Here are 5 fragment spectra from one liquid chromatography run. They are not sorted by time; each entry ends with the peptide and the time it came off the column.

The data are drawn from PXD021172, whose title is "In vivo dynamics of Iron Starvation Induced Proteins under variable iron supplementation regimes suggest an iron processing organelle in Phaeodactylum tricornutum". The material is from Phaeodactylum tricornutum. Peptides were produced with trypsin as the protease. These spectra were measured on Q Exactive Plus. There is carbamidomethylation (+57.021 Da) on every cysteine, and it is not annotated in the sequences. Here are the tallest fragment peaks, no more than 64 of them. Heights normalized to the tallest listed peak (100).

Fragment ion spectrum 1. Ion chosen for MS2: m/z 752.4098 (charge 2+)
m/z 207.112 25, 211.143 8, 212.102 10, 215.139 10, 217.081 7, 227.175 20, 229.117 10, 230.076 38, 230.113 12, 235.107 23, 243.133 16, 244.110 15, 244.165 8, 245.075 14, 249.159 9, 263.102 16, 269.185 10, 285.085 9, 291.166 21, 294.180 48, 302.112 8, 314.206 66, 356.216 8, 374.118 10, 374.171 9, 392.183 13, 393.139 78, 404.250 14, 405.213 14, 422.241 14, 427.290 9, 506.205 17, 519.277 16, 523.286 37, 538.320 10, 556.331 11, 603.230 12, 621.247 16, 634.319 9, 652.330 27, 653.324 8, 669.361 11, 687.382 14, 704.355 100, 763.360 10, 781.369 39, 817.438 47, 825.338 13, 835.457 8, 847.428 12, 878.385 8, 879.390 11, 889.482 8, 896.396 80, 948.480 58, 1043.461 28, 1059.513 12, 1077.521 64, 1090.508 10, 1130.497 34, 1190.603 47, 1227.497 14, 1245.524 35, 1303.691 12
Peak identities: y3 291.17; y4 404.25; y5 519.28; y7 704.36; y8 817.44; y9 948.48; y10 1077.52; y11 1190.60; y12 1303.69; b3 314.21; b4 427.29; b5 556.33; y10-H2O 1059.51; b5-H2O 538.32; b6-H2O 669.36; int. LLE 356.22; int. LEM 374.17
Interpretation: SLLLEMLGQDLSGK [confident]
Likely also present: NDYIDFGWDSFDEETQFK/3 at m/z 752.65, with b2 230.08; y2 294.18; b3 393.14; y3 422.24; y4 523.29; b5 621.25; y5 652.33; y6 781.37; b7 825.34; y7 896.40; y8 1043.46; y9 1130.50; y10 1245.52
RT (min): 78.5

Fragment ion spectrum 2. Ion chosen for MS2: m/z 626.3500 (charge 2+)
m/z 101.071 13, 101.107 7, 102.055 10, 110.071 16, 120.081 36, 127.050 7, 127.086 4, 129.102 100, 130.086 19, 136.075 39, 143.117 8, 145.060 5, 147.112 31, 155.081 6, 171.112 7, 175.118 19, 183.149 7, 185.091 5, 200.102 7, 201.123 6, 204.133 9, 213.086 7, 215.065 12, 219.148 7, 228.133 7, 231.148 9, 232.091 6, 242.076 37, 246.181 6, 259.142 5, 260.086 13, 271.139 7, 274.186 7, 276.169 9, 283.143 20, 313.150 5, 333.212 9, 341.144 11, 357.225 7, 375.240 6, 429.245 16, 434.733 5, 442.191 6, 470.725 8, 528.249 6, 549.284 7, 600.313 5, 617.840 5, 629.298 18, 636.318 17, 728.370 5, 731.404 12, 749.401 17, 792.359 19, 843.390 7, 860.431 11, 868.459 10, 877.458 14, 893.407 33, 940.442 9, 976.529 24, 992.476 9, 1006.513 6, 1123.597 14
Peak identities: y1 147.11; y2 246.18; y3 333.21; y5 549.28; y6 636.32; y7 749.40; y8 877.46; y9 976.53; y10 1123.60; b2 276.17; b3 375.24; b9 1006.51; y1-H2O 129.10; y1-NH3 130.09; y8-NH3 860.43; b2-NH3 259.14; b3-H2O 357.23; a1 101.11; precursor-NH3++ 617.84; immonium Q 101.07; immonium E 102.06; immonium F 120.08
Interpretation: KFVQISSESVK [confident]
RT (min): 22.4

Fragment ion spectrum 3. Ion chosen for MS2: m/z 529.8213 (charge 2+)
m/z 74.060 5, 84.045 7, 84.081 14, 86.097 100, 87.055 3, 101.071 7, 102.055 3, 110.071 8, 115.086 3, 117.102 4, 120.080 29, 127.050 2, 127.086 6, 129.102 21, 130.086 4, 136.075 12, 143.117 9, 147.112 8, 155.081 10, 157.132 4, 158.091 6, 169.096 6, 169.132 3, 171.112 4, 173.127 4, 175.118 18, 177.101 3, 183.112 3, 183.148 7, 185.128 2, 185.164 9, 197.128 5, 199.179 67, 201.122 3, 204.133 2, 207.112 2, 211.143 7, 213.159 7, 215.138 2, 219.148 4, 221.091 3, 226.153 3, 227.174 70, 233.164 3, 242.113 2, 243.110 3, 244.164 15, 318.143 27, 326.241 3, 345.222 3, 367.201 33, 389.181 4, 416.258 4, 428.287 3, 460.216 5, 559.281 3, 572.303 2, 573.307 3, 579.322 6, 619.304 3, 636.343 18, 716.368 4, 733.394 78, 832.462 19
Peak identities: y1 175.12; y3 345.22; y4 416.26; y5 579.32; y6 636.34; y7 733.39; y7++ 367.20; y8 832.46; b2 227.17; b3 326.24; y1-NH3 158.09; y7-NH3 716.37; a2 199.18; int. PG-CO 127.09; int. AV-CO 143.12; int. PG 155.08; int. VP-CO 169.13; int. AV 171.11; int. IV-CO 185.16; int. VP 197.13; int. IV 213.16; int. GY 221.09; int. PGY 318.14; int. PGYA 389.18; int. PGYAA 460.22; int. PGYAAV 559.28; immonium L/I 86.10; immonium Y 136.08
Interpretation: IIVPGYAAVR [confident]
RT (min): 42.9

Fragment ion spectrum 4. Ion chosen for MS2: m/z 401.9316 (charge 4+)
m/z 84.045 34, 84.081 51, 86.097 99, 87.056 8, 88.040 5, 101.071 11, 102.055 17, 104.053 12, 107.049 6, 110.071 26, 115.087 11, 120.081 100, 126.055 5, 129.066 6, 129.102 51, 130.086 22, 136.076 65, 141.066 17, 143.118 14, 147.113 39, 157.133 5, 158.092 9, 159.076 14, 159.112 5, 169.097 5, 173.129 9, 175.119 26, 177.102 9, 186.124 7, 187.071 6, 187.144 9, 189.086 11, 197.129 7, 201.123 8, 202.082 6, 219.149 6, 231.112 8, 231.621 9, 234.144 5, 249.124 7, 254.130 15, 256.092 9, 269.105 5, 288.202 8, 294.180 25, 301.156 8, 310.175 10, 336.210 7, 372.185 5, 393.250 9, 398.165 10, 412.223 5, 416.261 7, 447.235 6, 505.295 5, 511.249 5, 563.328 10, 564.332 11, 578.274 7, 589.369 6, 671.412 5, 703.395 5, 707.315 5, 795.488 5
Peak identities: y1 147.11; y2 310.18; y3 447.24; y4 578.27; y5 707.32; b2 186.12; b4 372.19; y1-H2O 129.10; y1-NH3 130.09; b2-NH3 169.10; immonium E-H2O 84.05; immonium K-NH3 84.08; immonium D 88.04; immonium E 102.06; immonium M 104.05; immonium H 110.07; immonium F 120.08; immonium Y 136.08
Interpretation: GKDAYSEFEMHYK [confident]
RT (min): 29.9

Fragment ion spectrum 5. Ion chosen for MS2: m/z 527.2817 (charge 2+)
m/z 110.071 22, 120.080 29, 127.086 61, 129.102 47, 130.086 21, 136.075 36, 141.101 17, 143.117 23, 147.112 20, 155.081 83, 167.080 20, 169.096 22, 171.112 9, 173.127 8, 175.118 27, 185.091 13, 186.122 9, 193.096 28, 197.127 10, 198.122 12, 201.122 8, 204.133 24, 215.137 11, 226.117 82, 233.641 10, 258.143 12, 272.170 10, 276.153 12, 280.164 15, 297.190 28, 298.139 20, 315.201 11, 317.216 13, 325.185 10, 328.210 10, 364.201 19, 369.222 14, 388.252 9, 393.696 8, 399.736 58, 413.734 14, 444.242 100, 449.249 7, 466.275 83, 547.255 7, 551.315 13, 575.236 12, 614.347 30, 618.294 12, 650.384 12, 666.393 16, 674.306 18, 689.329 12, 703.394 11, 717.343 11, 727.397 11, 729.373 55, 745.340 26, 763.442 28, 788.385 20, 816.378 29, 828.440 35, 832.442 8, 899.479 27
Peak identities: y1 147.11; y2 276.15; y4 444.24; y6 614.35; y7 729.37; y8 828.44; y9 899.48; b2 155.08; b3 226.12; b4 325.19; y1-H2O 129.10; y1-NH3 130.09; y2-H2O 258.14; a2 127.09; a3 198.12; a4 297.19; int. PAE 298.14
Interpretation: GPAVDGLPAEK [confident]
RT (min): 26.8